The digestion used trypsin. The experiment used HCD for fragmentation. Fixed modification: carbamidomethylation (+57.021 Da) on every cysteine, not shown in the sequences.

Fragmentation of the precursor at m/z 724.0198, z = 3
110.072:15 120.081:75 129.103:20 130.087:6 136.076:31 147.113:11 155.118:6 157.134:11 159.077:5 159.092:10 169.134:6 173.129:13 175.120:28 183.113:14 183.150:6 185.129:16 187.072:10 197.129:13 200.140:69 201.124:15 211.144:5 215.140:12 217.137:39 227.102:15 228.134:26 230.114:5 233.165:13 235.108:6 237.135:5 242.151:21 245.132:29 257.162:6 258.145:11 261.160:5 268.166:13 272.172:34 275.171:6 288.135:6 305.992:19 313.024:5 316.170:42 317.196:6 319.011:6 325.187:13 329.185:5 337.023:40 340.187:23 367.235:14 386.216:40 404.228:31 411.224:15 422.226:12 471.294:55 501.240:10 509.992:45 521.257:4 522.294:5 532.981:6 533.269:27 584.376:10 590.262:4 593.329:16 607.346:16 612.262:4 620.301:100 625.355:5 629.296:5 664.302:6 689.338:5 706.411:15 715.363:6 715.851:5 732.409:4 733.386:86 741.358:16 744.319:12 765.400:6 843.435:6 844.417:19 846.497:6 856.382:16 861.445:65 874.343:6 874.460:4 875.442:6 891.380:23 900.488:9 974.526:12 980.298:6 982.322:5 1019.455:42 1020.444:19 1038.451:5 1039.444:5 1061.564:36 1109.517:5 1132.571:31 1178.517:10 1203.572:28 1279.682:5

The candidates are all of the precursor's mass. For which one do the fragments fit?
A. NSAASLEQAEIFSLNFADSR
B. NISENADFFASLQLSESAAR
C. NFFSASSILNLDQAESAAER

NISENADFFASLQLSESAAR, labeled B.

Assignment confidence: high, 99%
Ions assigned: 175.120 [y1+], 317.196 [y3+], 404.228 [y4+], 533.269 [y5+], 620.301 [y6+], 733.386 [y7+], 861.445 [y8+], 974.526 [y9+], 1061.564 [y10+], 1279.682 [y12+], 228.134 [b2+], 629.296 [b6+], 744.319 [b7+], 891.380 [b8+], 1038.451 [b9+], 386.216 [y4-H2O+], 715.363 [y7-H2O+], 843.435 [y8-H2O+], 844.417 [y8-NH3+], 422.226 [y8-H2O++], 612.262 [b6-NH3+], 874.343 [b8-NH3+], 1020.444 [b9-H2O+], 1178.517 [b11-H2O+], 200.140 [a2+], 159.077 [int(AS)], 173.129 [int(IS-CO)], 183.113 [int(IS-H2O)], 187.072 [int(AD)], 201.124 [int(IS)], 230.114 [int(SAA)], 242.151 [int(LQ)], 329.185 [int(SLQ)], 120.081 [immonium F]